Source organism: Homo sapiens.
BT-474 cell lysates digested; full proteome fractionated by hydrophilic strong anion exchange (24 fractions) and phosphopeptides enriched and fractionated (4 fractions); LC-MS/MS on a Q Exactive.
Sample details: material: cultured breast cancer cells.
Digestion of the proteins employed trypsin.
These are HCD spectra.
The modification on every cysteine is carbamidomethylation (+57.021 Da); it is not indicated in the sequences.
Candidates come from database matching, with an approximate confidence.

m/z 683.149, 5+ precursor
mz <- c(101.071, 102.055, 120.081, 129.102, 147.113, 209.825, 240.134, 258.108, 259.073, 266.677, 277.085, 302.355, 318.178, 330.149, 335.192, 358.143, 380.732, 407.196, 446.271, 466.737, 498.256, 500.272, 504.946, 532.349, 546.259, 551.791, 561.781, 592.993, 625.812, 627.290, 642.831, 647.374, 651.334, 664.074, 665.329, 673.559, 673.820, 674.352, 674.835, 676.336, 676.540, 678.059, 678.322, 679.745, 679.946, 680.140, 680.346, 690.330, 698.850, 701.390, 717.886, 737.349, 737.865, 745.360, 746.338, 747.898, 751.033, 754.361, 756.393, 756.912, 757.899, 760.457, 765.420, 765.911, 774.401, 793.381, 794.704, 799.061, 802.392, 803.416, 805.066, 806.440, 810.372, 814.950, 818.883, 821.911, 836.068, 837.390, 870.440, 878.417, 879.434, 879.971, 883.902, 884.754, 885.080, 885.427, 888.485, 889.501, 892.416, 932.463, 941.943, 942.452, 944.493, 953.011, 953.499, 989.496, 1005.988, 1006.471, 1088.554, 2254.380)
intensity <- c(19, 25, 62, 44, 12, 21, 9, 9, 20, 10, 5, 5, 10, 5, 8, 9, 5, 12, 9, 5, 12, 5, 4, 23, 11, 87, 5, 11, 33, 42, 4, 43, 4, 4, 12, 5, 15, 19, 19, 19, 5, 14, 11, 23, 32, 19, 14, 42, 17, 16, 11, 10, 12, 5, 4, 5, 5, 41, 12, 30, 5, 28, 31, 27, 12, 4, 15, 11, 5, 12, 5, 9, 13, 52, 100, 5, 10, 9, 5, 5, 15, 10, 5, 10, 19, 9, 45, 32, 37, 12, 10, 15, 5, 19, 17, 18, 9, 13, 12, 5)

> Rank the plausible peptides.
1) KEELAQSQHAQEQEFVQKQQQELDGSLKK - 99%

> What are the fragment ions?
immonium Q 101.071
immonium E 102.055
immonium F 120.081
y1-H2O 129.102
y1 147.113
b2-H2O 240.134
int(QE) 258.108
y5^2 266.677
y7^2 380.732
b4 500.272
y5 532.349
b14^3 546.259
b10^2 561.781
b11^2 625.812
y6 647.374
precursor-NH3^5 679.745
precursor-NH3^5 M+1 679.946
b12^2 690.330
y12^2 701.390
b13-H2O^2 745.360
b13^2 754.361
y13-NH3^2 756.912
y7 760.457
y13^2 765.420
b20^3 799.061
y14-NH3^2 806.440
b14-NH3^2 810.372
y14^2 814.950
b14^2 818.883
y15-NH3^2 879.971
b15-NH3^2 883.902
b22^3 884.754
y15^2 888.485
y8 889.501
b15^2 892.416
b16^2 941.943
b16^2 M+1 942.452
y16-NH3^2 944.493
y16^2 953.011
b17^2 1005.988